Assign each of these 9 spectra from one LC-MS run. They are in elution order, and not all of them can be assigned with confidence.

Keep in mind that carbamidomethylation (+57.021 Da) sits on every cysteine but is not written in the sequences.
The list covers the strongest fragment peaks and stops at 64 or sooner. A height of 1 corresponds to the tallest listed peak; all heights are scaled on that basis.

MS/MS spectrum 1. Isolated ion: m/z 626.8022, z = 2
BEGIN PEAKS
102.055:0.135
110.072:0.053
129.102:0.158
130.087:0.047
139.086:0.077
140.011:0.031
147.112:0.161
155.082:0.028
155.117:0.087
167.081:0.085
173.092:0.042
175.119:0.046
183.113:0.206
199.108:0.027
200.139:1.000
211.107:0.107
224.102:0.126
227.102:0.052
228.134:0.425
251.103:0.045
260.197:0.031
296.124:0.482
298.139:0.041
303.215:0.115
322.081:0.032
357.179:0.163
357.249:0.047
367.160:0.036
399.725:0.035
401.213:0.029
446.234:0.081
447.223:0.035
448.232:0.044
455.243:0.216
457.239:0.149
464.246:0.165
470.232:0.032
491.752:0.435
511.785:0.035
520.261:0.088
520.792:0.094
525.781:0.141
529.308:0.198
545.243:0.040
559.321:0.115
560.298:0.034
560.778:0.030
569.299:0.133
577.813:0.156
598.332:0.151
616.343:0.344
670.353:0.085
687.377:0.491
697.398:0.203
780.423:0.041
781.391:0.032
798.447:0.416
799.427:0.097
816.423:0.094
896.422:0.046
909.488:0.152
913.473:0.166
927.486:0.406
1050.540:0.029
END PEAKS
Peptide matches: {"NLETVS(+79.97)PERK": "fair, 65%", "NLET(+79.97)VSPERK": "speculative, 35%"}
The site of the modification is ambiguous.
Species: Homo sapiens
Neutral mass: 1251.590 Da
Fragment annotation for the first candidate: 102.055 (immonium E), 129.102 (y1-H2O), 130.087 (y1-NH3), 147.112 (y1), 199.108 (int PE-CO), 200.139 (a2), 211.107 (b2-NH3), 227.102 (int PE), 228.134 (b2), 303.215 (y2), 357.179 (b3), 399.725 (y7-H3PO4^2), 464.246 (y8-H3PO4^2), 520.792 (y9-H3PO4^2), 529.308 (y4), 560.778 (y9-H2O^2), 577.813 (parent-H3PO4^2), 598.332 (y5-H3PO4), 697.398 (y6-H3PO4), 798.447 (y7-H3PO4), 896.422 (y7), 927.486 (y8-H3PO4)

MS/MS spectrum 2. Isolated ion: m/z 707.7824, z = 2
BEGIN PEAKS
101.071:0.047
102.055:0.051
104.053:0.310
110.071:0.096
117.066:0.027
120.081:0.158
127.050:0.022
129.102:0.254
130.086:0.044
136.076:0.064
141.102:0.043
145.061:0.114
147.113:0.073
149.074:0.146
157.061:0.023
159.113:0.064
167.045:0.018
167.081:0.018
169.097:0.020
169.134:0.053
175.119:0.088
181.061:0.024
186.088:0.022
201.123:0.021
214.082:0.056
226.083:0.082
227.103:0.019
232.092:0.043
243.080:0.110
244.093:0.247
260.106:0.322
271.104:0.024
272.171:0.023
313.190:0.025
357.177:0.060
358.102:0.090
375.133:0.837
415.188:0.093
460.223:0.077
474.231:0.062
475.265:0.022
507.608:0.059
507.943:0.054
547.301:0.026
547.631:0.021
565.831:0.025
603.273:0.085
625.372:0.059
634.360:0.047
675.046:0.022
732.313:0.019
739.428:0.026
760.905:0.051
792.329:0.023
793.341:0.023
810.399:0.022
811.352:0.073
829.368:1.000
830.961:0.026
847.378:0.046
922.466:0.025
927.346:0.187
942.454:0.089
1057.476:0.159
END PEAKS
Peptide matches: {"MQDIPEETES(+79.97)R": "tentative, 60%", "MQDIPEET(+79.97)ESR": "tentative, 40%"}
The site of the modification is ambiguous.
Species: Homo sapiens
Neutral mass: 1413.550 Da
Fragment annotation for the first candidate: 101.071 (immonium Q), 102.055 (immonium E), 104.053 (immonium M), 175.119 (y1), 227.103 (int PE), 243.080 (b2-NH3), 244.093 (int QD), 260.106 (b2), 357.177 (int QDI), 358.102 (b3-NH3), 375.133 (b3), 415.188 (y7-H3PO4^2), 474.231 (y4-H3PO4), 603.273 (y5-H3PO4), 732.313 (y6-H3PO4), 829.368 (y7-H3PO4), 927.346 (y7), 942.454 (y8-H3PO4), 1057.476 (y9-H3PO4)

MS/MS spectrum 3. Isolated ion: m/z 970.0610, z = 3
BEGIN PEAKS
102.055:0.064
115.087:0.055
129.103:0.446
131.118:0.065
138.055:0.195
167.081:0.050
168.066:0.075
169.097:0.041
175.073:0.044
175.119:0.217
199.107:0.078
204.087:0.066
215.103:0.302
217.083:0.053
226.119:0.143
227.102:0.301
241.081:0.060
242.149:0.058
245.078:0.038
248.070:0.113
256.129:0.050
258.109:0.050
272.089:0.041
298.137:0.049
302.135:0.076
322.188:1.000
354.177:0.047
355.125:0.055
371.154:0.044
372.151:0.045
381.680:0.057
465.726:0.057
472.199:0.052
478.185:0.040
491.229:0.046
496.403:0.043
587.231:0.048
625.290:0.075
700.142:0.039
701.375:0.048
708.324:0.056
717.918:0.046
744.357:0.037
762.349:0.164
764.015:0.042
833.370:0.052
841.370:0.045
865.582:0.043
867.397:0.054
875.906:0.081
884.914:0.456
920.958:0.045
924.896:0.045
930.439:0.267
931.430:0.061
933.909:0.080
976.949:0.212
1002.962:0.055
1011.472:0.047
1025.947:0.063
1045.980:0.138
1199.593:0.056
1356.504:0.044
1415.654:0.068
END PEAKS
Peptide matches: {"VDSSTNSS(+79.97)PSPQQSESLS(+79.97)PAHTSDFR": "tentative, 45%", "VDSSTNSS(+79.97)PSPQQSES(+79.97)LSPAHTSDFR": "speculative, 20%", "VDSSTNS(+79.97)SPSPQQSESLS(+79.97)PAHTSDFR": "speculative, 10%"}
The site of the modification is ambiguous.
Neutral mass: 2907.161 Da
Fragment annotation for the first candidate: 102.055 (immonium E), 169.097 (int PA), 175.073 (int SS), 175.119 (y1), 215.103 (b2), 217.083 (int SE), 226.119 (int PQ), 302.135 (b3), 322.188 (y2), 354.177 (int PQQ), 371.154 (b4-H2O), 381.680 (y6^2), 465.726 (y8^2), 587.231 (b6-NH3), 625.290 (y5), 762.349 (y6), 884.914 (y16-H3PO4^2), 924.896 (y16-H2O^2), 930.439 (y8), 933.909 (y16^2), 1025.947 (y18^2), 1415.654 (y13-H3PO4)

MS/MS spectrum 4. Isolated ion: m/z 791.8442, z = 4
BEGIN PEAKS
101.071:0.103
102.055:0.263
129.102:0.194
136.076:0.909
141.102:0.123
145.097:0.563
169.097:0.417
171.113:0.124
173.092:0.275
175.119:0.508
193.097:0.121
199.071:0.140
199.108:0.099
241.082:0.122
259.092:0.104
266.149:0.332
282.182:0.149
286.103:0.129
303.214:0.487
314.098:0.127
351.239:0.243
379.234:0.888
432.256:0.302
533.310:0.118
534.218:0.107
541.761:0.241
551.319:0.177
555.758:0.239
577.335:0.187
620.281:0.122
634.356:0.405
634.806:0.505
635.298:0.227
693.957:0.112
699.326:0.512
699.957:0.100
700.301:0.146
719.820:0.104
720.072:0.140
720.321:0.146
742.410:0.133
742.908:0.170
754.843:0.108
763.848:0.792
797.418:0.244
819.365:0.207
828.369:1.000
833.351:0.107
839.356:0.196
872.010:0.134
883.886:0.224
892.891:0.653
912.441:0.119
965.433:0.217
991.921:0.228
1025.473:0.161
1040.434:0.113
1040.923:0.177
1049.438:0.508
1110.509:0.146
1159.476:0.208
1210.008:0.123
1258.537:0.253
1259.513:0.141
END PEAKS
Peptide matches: {"TAPPALPTGYDS(+79.97)EEEEESRPMSYDEKR": "firm, 99%"}
Modifications: phosphorylation on S12
Chemical formula: C130H199N34O54PS
Calculated mass: 3163.3329 Da
Share of listed intensity explained: 71%
Species: Homo sapiens
Neutral mass: 3163.348 Da
Fragment annotation: 102.055 (immonium E), 136.076 (immonium Y), 141.102 (int AP-CO), 145.097 (a2), 169.097 (int AP), 171.113 (int PT-CO), 173.092 (b2), 175.119 (y1), 199.108 (int PT), 241.082 (int EE-H2O), 259.092 (int EE), 266.149 (int APP), 282.182 (int PAL), 303.214 (y2), 379.234 (int PPAL), 432.256 (y3), 533.310 (b6-H2O), 534.218 (int PTGYD), 551.319 (b6), 577.335 (int PPALPT), 634.806 (y10^2), 699.326 (y11^2), 754.843 (y12-H2O^2), 763.848 (y12^2), 819.365 (y13-H2O^2), 828.369 (y13^2), 872.010 (y21^3), 883.886 (y14-H2O^2), 892.891 (y14^2), 991.921 (y16-H3PO4^2), 1025.473 (y8), 1049.438 (y17-H3PO4^2), 1159.476 (y19-H3PO4^2), 1210.008 (y20-H3PO4^2), 1258.537 (y21-H3PO4^2)

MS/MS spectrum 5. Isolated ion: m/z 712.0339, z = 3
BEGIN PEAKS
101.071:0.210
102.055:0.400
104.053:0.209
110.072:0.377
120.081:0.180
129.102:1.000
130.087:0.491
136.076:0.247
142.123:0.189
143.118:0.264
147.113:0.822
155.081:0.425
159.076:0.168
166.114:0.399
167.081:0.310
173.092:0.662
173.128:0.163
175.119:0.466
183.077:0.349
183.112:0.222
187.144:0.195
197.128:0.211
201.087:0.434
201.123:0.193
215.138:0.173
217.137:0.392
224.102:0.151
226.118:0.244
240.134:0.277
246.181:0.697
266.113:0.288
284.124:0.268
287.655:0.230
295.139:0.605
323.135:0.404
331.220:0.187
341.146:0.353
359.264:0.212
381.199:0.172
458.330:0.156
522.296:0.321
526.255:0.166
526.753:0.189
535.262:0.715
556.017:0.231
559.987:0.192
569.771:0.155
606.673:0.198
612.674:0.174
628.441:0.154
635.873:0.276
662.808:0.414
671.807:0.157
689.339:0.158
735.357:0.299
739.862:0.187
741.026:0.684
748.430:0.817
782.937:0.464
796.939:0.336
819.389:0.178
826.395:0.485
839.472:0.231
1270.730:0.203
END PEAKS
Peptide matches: {"EATGLS(+79.97)PQAAQEKDGIVIVK": "firm, 99%"}
Modifications: phosphorylation on S6
Chemical formula: C89H153N24O34P
Calculated mass: 2133.0719 Da
Share of listed intensity explained: 39%
Species: Homo sapiens
Neutral mass: 2133.080 Da
Fragment annotation: 101.071 (immonium Q), 102.055 (a1), 129.102 (y1-H2O), 130.087 (y1-NH3), 147.113 (y1), 173.092 (a2), 183.077 (b2-H2O), 201.087 (b2), 246.181 (y2), 284.124 (b3-H2O), 341.146 (b4-H2O), 359.264 (y3), 458.330 (y4), 628.441 (y6), 635.873 (y12^2), 748.430 (y14^2), 782.937 (y15-H3PO4^2), 839.472 (y16-H3PO4^2), 1270.730 (y12)

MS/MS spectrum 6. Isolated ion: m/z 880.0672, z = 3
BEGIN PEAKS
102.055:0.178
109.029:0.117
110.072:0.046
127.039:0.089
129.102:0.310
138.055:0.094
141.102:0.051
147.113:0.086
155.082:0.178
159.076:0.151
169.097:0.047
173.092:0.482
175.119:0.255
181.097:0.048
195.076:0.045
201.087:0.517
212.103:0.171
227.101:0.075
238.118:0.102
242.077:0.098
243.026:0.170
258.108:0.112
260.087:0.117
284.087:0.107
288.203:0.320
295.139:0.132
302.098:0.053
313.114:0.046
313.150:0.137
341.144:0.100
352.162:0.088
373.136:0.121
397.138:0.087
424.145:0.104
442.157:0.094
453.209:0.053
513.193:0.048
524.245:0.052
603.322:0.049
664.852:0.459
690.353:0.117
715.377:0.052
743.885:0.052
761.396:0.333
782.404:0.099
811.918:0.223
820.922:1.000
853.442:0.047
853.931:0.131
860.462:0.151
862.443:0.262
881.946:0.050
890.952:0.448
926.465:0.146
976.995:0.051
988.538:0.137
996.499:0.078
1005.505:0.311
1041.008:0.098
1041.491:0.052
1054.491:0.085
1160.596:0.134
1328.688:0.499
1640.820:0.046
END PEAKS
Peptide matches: {"AEGDSAGTAGT(+79.97)PGGTPAGDKVASWELR": "firm, 99%"}
Modifications: phosphorylation on T11
Chemical formula: C107H169N32O44P
Calculated mass: 2637.1708 Da
Share of listed intensity explained: 77%
Species: Homo sapiens
Neutral mass: 2637.180 Da
Fragment annotation: 102.055 (immonium E), 141.102 (int PA-CO), 155.082 (int PG), 159.076 (int SA), 169.097 (int PA), 173.092 (a2), 175.119 (y1), 201.087 (b2), 212.103 (int PGG), 242.077 (int GDS-H2O), 258.108 (b3), 260.087 (int GDS), 284.087 (int EGD-H2O), 288.203 (y2), 302.098 (int EGD), 313.150 (int PGGT), 341.144 (int PAGD), 373.136 (b4), 442.157 (b5-H2O), 513.193 (b6-H2O), 603.322 (y4), 664.852 (y12^2), 690.353 (y5), 715.377 (y13^2), 743.885 (y14^2), 761.396 (y6), 811.918 (y16-H2O^2), 820.922 (y16^2), 860.462 (y7), 862.443 (y17-H3PO4^2), 890.952 (y18-H3PO4^2), 926.465 (y19-H3PO4^2), 976.995 (y20-H3PO4^2), 1005.505 (y21-H3PO4^2), 1041.008 (y22-H3PO4^2), 1054.491 (y21^2), 1160.596 (y10), 1328.688 (y12), 1640.820 (y16)

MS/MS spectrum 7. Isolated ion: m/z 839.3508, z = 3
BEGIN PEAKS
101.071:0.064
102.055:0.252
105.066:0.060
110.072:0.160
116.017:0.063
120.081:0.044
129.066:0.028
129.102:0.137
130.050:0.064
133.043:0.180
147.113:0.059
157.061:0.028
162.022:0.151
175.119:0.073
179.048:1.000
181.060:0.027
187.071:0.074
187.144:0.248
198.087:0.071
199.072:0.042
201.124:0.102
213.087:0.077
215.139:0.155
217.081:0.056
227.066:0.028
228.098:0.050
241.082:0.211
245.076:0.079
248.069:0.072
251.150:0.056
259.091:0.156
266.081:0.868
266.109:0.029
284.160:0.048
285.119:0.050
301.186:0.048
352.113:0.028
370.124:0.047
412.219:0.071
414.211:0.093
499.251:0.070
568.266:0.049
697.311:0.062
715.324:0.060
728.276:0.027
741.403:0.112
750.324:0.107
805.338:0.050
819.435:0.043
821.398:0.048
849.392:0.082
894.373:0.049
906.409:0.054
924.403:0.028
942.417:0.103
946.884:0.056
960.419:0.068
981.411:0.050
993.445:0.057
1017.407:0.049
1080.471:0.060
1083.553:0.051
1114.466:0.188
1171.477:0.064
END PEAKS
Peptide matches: {"TLSQSSESGTLS(+79.97)SGPPGHTMEVSC": "speculative, 25%", "TLSQSSESGT(+79.97)LSSGPPGHTMEVSC": "speculative, 15%", "TLSQSSESGTLSS(+79.97)GPPGHTMEVSC": "speculative, 15%", "TLSQSS(+79.97)ESGTLSSGPPGHTMEVSC": "speculative, 10%"}
The site of the modification is ambiguous.
Neutral mass: 2515.031 Da
Fragment annotation for the first candidate: 101.071 (immonium Q), 102.055 (immonium E), 110.072 (immonium H), 133.043 (immonium C(cam)), 179.048 (y1), 187.144 (a2), 199.072 (int SE-H2O), 201.124 (int LS), 215.139 (b2), 217.081 (int SE), 248.069 (y2-H2O), 266.081 (y2), 284.160 (b3-H2O), 412.219 (b4-H2O), 499.251 (b5-H2O), 715.324 (b7-H2O), 960.419 (b10-H2O), 1017.407 (y9), 1114.466 (y10), 1171.477 (y11)

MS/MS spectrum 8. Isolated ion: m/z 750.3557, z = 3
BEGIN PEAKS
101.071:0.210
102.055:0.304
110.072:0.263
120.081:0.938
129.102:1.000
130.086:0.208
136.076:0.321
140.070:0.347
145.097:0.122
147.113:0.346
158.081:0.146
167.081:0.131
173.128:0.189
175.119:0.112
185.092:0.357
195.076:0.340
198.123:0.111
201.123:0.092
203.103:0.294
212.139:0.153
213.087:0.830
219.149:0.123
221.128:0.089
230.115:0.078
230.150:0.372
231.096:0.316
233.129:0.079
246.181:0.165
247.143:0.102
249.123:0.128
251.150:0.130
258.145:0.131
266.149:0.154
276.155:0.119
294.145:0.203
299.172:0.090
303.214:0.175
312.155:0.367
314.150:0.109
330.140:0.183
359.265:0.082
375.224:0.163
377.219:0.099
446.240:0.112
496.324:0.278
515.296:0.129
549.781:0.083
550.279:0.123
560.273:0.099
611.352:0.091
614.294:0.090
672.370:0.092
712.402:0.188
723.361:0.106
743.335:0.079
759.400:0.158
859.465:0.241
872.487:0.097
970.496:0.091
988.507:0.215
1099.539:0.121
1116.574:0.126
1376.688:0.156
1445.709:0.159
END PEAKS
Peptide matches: {"ETVFTKS(+79.97)PYQEFTDHLVK": "firm, 98%"}
Modifications: phosphorylation on S7
Chemical formula: C100H150N23O34P
Calculated mass: 2248.0453 Da
Share of listed intensity explained: 70%
Species: Homo sapiens
Neutral mass: 2248.045 Da
Fragment annotation: 101.071 (immonium Q), 102.055 (a1), 110.072 (immonium H), 120.081 (immonium F), 129.102 (y1-H2O), 130.086 (y1-NH3), 136.076 (immonium Y), 147.113 (y1), 173.128 (int TV-CO), 201.123 (int TV), 203.103 (a2), 212.139 (int TK-H2O), 213.087 (b2-H2O), 219.149 (int VF-CO), 221.128 (int FT-CO), 230.150 (int TK), 231.096 (b2), 246.181 (y2), 247.143 (int VF), 249.123 (int FT), 251.150 (int HL), 312.155 (b3-H2O), 359.265 (y3), 377.219 (int FTK), 496.324 (y4), 549.781 (y9-H2O^2), 550.279 (y9-NH3^2), 560.273 (b5-H2O), 611.352 (y5), 712.402 (y6), 723.361 (y12-H3PO4^2), 859.465 (y7), 970.496 (y8-H2O), 988.507 (y8), 1099.539 (y9-NH3), 1116.574 (y9), 1376.688 (y11), 1445.709 (y12-H3PO4)

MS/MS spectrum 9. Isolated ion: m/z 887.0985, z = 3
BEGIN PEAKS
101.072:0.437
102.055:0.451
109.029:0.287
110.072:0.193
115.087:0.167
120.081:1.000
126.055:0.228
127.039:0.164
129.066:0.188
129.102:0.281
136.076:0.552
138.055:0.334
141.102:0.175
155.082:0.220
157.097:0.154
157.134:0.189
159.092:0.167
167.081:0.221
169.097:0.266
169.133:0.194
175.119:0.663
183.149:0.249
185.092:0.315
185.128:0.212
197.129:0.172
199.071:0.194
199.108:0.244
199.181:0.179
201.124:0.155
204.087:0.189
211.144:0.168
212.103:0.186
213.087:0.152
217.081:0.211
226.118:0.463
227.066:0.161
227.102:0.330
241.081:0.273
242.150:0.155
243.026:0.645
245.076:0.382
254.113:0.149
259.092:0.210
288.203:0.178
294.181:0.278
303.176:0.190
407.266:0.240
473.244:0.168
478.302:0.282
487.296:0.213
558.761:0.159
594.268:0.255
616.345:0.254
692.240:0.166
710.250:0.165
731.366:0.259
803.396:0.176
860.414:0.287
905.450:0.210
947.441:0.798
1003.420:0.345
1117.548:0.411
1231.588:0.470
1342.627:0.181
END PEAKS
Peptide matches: {"S(+79.97)PSWTAPPVIALQNGLSEDEALQR": "tentative, 50%", "SPS(+79.97)WTAPPVIALQNGLSEDEALQR": "speculative, 35%", "SPSWT(+79.97)APPVIALQNGLSEDEALQR": "speculative, 10%"}
The site of the modification is ambiguous.
Species: Homo sapiens
Neutral mass: 2658.274 Da
Fragment annotation for the first candidate: 101.072 (immonium Q), 102.055 (immonium E), 159.092 (immonium W), 167.081 (b2-H3PO4), 175.119 (y1), 254.113 (b3-H3PO4), 294.181 (int PPV), 303.176 (y2), 407.266 (int PPVI), 478.302 (int PPVIA), 487.296 (y4), 616.345 (y5), 692.240 (b6-H2O), 710.250 (b6), 731.366 (y6), 860.414 (y7), 905.450 (b9-H3PO4), 947.441 (y8), 1003.420 (b9), 1117.548 (y10), 1231.588 (y11), 1342.627 (y12-NH3)

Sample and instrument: The sample was sourced from Homo sapiens. Recorded for this sample: health: multiple myeloma; strain: AMO-1; extract: phosphopeptide enrichment (Fe3+-IMAC). The enzyme used for digestion was trypsin. Data were collected with HCD fragmentation on Q Exactive Plus.